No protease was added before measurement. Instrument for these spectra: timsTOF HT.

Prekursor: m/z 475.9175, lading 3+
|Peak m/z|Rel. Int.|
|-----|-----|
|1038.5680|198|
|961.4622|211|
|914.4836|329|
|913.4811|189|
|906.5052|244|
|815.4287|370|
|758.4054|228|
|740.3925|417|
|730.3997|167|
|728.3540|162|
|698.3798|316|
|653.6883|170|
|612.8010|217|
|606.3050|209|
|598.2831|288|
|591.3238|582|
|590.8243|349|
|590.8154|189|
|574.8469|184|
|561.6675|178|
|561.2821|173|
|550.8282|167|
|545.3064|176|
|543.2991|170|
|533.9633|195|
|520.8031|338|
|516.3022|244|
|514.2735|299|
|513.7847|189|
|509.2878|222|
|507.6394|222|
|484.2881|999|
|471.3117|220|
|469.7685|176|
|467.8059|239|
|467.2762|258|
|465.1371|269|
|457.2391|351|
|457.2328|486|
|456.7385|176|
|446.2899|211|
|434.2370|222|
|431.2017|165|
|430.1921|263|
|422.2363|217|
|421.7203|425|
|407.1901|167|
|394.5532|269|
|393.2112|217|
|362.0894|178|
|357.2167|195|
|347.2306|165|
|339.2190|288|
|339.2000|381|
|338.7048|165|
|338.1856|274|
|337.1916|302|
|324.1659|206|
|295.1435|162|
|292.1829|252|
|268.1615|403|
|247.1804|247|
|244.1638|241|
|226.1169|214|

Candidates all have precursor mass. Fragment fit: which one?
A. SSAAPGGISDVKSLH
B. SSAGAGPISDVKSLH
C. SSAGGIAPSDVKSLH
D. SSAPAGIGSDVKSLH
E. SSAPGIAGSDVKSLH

The answer is SSAPGIAGSDVKSLH, option E.

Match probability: 0.99
Assignments:
* 484.2881 = y4
* 292.1829 = y5^2+ +V
* 698.3798 = y6 +D
* 393.2112 = y7^2+ +S
* 421.7203 = y8^2+ +G
* 913.4811 = y9 +A
* 457.2391 = y9^2+
* 513.7847 = y10^2+ +I
* 590.8154 = y12^2+ +PG
* 728.3540 = b9
* 338.1856 = y3-H2O
* 226.1169 = int. APG
* 339.2000 = int. APGI